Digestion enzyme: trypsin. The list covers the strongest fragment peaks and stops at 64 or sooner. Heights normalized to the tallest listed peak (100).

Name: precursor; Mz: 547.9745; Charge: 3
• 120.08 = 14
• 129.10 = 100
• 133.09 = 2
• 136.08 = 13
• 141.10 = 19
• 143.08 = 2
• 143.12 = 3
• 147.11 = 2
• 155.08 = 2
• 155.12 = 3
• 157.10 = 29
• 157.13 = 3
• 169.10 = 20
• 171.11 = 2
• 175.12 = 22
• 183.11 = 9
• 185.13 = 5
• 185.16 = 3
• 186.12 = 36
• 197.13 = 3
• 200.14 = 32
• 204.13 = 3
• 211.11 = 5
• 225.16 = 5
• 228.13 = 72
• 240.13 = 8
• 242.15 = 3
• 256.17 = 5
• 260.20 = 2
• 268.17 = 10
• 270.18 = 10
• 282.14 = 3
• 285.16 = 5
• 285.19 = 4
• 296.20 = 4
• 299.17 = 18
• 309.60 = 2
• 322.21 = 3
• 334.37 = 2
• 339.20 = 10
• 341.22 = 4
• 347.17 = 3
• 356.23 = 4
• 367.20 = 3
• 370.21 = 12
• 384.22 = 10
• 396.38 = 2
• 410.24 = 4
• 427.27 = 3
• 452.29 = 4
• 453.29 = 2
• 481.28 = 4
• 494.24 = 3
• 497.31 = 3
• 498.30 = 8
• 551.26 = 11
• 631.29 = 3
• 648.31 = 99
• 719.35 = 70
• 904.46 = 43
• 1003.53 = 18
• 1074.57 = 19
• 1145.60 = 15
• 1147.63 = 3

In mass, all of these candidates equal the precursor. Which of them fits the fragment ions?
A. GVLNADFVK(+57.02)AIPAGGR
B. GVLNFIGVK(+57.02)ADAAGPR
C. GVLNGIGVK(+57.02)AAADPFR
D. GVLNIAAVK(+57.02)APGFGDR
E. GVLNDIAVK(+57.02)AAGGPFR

Pick D, GVLNIAAVK(+57.02)APGFGDR. b and y ion matches: 4 for A, 4 for B, 4 for C, 14 for D and 4 for E.

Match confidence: fairly confident, 90%
Peak labels: 120.08 imm. F; 129.10 a2; 141.10 internal AP-CO; 143.08 internal AA; 143.12 internal AV-CO; 155.08 internal PG; 157.10 b2; 157.13 internal IA-CO; 169.10 internal AP; 171.11 internal AV; 175.12 y1; 185.13 internal IA; 200.14 internal LN-CO; 228.13 internal LN; 242.15 internal AAV; 256.17 internal IAA; 270.18 b3; 285.19 internal VK(+57.02); 299.17 internal NIA; 341.22 internal LNI; 347.17 y3; 356.23 a4; 367.20 b4-NH3; 370.21 internal NIAA; 384.22 b4; 427.27 internal AAVK(+57.02); 453.29 b9-H2O^2+; 494.24 y4; 497.31 b5; 551.26 y5; 631.29 y6-NH3; 648.31 y6; 719.35 y7; 904.46 y8; 1003.53 y9; 1074.57 y10; 1145.60 y11